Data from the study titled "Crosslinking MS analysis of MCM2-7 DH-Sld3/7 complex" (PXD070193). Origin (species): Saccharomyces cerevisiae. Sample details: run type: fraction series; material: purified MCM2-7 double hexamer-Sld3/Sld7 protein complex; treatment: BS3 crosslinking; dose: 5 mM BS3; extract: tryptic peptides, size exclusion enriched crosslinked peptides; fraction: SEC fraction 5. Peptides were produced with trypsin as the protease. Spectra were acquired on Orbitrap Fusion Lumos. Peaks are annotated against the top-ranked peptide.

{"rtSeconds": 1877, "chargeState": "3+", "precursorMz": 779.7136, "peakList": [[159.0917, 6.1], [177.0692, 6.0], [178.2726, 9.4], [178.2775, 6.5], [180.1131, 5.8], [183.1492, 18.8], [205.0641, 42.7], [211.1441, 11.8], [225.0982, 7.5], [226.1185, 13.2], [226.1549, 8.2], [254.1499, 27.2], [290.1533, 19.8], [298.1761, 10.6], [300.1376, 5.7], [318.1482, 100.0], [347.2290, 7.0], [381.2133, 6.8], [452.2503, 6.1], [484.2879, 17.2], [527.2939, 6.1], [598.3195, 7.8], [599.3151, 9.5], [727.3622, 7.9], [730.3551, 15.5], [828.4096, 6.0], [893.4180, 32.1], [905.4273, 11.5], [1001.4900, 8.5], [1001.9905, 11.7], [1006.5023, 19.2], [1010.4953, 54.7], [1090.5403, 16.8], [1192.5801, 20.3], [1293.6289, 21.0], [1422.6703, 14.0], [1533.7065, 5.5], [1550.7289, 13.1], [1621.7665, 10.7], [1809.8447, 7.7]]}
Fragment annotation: 159.0917 is immonium W, 177.0692 is a2, 183.1492 is int. IP-CO, 205.0641 is b2, 211.1441 is int. IP, 225.0982 is int. HS, 254.1499 is b3-CH4SO, 290.1533 is a3, 298.1761 is int. PLS, 300.1376 is b3-H2O, 318.1482 is b3, 347.2290 is y3, 484.2879 is y4, 598.3195 is int. PLSTAQ, 599.3151 is y5, 730.3551 is y6, 893.4180 is y7, 905.4273 is y15++, 1001.4900 is y17-H2O++, 1001.9905 is y17-NH3++, 1006.5023 is y8, 1010.4953 is y17++, 1192.5801 is y9, 1293.6289 is y10, 1422.6703 is y11, 1533.7065 is y12-NH3, 1550.7289 is y12, 1621.7665 is y13, 1809.8447 is y15
Proposed peptide: M[Oxidation]GIPLSTAQETWLYMDHSIK [high]
Mods: oxidation on M1
Chemical formula: C104H161N25O32S2
Intensity explained: 85%
Bond coverage: 14 of 19
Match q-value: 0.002
Protein: Cell division control protein 45 (CDC45, Q08032)
Protein positions: 366-385
Species: Saccharomyces cerevisiae
Measured neutral mass: 2336.119 Da